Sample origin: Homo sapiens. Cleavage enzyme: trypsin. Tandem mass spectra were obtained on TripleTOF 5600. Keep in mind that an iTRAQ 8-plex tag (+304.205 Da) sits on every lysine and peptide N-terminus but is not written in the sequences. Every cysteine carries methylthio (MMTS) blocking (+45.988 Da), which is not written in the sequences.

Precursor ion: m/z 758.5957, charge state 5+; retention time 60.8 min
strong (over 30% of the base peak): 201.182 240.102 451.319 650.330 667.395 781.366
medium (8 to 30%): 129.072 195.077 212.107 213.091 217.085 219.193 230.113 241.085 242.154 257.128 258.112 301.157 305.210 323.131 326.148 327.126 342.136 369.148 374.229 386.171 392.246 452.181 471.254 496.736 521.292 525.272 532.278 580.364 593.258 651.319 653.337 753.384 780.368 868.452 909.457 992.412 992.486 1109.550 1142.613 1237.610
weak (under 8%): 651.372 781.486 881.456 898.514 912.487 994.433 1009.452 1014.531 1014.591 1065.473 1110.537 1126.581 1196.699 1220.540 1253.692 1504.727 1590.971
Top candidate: SEEMQTVQQEQLLQETQALQQSFLSEK (90%)
PTMs: only the fixed ones
Molecular formula: C148[13C]14H266N42[15N]2O57S
Monoisotopic mass: 3787.9400 Da
Backbone bonds with an ion: 10 of 26
Protein's organism: Homo sapiens
Observed mass: 3787.942 Da
Peak identities:
y3: 667.395
b3: 650.330
y1: 451.319
b4: 781.366
QQE internal: 386.171
y2: 580.364
b2: 521.292
b7: 1109.550
b1: 392.246
a4: 753.384
b8: 1237.610
y6: 1014.591